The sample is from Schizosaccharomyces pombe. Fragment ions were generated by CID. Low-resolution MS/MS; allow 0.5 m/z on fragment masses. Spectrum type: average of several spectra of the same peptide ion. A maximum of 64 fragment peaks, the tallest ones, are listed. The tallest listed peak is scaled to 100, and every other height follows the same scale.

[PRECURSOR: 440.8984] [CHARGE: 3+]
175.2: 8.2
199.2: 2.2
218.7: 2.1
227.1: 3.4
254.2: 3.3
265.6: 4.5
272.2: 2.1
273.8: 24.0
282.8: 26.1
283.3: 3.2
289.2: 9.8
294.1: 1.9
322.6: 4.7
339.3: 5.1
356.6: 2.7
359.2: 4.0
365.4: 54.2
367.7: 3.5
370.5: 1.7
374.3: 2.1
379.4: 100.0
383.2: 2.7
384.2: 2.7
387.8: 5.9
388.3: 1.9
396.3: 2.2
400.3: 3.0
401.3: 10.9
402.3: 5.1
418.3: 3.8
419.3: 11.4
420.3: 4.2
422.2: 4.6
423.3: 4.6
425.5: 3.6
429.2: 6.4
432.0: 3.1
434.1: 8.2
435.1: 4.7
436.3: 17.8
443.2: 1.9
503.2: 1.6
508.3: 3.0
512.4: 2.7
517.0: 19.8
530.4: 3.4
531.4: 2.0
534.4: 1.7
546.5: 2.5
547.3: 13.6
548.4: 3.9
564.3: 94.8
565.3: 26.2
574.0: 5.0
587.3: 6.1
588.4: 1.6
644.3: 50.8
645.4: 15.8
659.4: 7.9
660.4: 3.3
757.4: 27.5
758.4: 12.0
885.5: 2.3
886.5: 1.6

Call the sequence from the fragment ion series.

The precursor, m/z 440.8984 with charge state 3+, has neutral mass 1319.673 Da.

y ladder as read from the C-terminus, with water plus a proton (19.018) as the base:
y1 175.2: +156.2 = R
y2 289.2: +114.0 = N
y3 436.3: +147.1 = F
y4 564.3: +128.0 = K/Q
Taking the last y ion from MH+ leaves 756.4 = a gap that this step does not resolve

b series, read from the N-terminus, starting from a proton (1.007):
b2 254.2: +253.2 = maybe P + R; order not shown
b3 383.2: +129.0 = E
b4 530.4: +147.2 = F
b5 587.3: +56.9 = G
b6 644.3: +57.0 = G
b7 757.4: +113.1 = L/I
b8 885.5: +128.1 = K/Q
From the last b ion to the whole peptide (MH+, less water): 417.2 = a gap that this step does not resolve

These singly charged ions give only part of the sequence: <gap 253.2>EFGGL(K/Q)FNR. Read L as L or I.

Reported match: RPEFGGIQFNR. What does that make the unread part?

Gap 253.2 -> RP (253.154)
Whole peptide: calculated 1319.673 Da, measured 1319.673.

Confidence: almost certain
Annotated peaks:
- y1, 175.2
- b2, 254.2
- b4++, 265.6
- y4++, 282.8
- y2, 289.2
- y5++, 339.3
- y6++, 367.7
- b7++, 379.4
- b3, 383.2
- y7++, 396.3
- y3-NH3, 419.3
- y3-NH3 isotope, 420.3
- y3, 436.3
- b9++, 517.0
- b4, 530.4
- y4-NH3, 547.3
- y4-NH3 isotope, 548.4
- y4, 564.3
- y4 isotope, 565.3
- b5, 587.3
- b5 isotope, 588.4
- b6, 644.3
- b6 isotope, 645.4
- b7, 757.4
- b7 isotope, 758.4
- b8, 885.5
- b8 isotope, 886.5